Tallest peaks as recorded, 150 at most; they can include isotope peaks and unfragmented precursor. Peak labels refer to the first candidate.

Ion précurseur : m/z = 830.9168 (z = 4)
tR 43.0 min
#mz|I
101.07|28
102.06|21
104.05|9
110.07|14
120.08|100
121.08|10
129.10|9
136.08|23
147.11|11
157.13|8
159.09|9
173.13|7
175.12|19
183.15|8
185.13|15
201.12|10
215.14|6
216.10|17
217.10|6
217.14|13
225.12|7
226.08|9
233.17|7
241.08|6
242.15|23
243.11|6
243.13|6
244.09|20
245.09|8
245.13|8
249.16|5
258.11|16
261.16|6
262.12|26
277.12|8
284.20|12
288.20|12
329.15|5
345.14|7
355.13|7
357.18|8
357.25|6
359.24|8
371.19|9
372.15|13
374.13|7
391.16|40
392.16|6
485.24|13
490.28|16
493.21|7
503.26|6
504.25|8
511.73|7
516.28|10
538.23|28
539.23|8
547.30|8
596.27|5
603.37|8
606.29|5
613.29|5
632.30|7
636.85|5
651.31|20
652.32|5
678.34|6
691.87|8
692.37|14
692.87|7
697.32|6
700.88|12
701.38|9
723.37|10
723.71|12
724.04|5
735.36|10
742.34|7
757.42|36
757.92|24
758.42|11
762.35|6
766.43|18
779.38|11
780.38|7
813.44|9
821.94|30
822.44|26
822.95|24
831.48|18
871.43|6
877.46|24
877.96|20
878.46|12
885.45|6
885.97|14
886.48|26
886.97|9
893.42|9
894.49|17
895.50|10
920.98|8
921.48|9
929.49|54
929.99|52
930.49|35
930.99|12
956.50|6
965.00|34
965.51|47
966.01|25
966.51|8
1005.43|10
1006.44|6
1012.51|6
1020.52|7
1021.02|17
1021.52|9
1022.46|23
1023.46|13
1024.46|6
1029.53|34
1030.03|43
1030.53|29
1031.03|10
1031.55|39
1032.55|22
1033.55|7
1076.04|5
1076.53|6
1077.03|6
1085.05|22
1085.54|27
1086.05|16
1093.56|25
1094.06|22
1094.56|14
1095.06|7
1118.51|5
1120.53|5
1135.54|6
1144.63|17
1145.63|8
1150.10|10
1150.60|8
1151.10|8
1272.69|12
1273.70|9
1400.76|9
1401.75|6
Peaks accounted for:
175.12: y1
288.20: y2
359.24: y3
490.28: y4
603.37: y5
766.43: y6
894.49: y7
1031.55: y8
516.28: y8++
1144.63: y9
1272.69: y10
636.85: y10++
1400.76: y11
700.88: y11++
757.42: y12++
821.94: y13++
885.97: y14++
929.49: y15++
965.00: y16++
1029.53: y17++
1093.56: y18++
1150.10: y19++
1020.52: y25+++
262.12: b2
391.16: b3
538.23: b4
651.31: b5
779.38: b6
893.42: b7
1022.46: b8
1135.54: b9
877.46: y7-NH3
692.37: y11-NH3++
920.98: y15-NH3++
956.50: y16-NH3++
1021.02: y17-NH3++
1085.05: y18-NH3++
245.09: b2-NH3
374.13: b3-NH3
762.35: b6-NH3
1005.43: b8-NH3
1118.51: b9-NH3
157.13: int AL-CO
185.13: int AL
215.14: int EL-CO
216.10: int SQ
217.14: int IM-CO
225.12: int EL-H2O
226.08: int NE-H2O
233.17: int FI-CO
242.15: int IQ
243.11: int QN
243.13: int EL
244.09: int NE
245.13: int IM
258.11: int QE
261.16: int FI
277.12: int EF
329.15: int QEA
345.14: int SQE
357.18: int NEL
371.19: int ELQ
372.15: int QNE
485.24: int IQNE
503.26: int FIQN
504.25: int NEFI
101.07: imm. Q
102.06: imm. E
104.05: imm. M
110.07: imm. H
120.08: imm. F
136.08: imm. Y
121.08: imm. F M+1
392.16: b3 M+1
539.23: b4 M+1
652.32: b5 M+1
692.87: y11-NH3++ M+1
701.38: y11++ M+1
757.92: y12++ M+1
758.42: y12++ M+2
780.38: b6 M+1
822.44: y13++ M+1
878.46: y7-NH3 M+1
886.48: y14++ M+1
886.97: y14++ M+2
895.50: y7 M+1
921.48: y15-NH3++ M+1
929.99: y15++ M+1
930.49: y15++ M+2
930.99: y15++ M+3
965.51: y16++ M+1
966.01: y16++ M+2
966.51: y16++ M+3
1021.52: y17-NH3++ M+1
1023.46: b8 M+1
1024.46: b8 M+2
1030.03: y17++ M+1
1030.53: y17++ M+2
1031.03: y17++ M+3
1032.55: y8 M+1
1085.54: y18-NH3++ M+1
1086.05: y18-NH3++ M+2
1094.06: y18++ M+1
1094.56: y18++ M+2
1095.06: y18++ M+3
1145.63: y9 M+1
1150.60: y19++ M+1
1151.10: y19++ M+2
1273.70: y10 M+1
1401.75: y11 M+1
Peptide: FNEFIQNELQEASQELQQIHQYIMALR (prob. 99%)
Molecular formula: C147H226N40O46S | Share of listed intensity explained: 85% | Protein: Apolipoprotein B-100 (APOB, P04114) | Neutral mass: 3319.638 Da | Stretches of unproven order: F1-N2

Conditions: Organism of origin: Homo sapiens. Recorded for this sample: material: blood plasma. Proteins were digested with trypsin. Fragmented by HCD.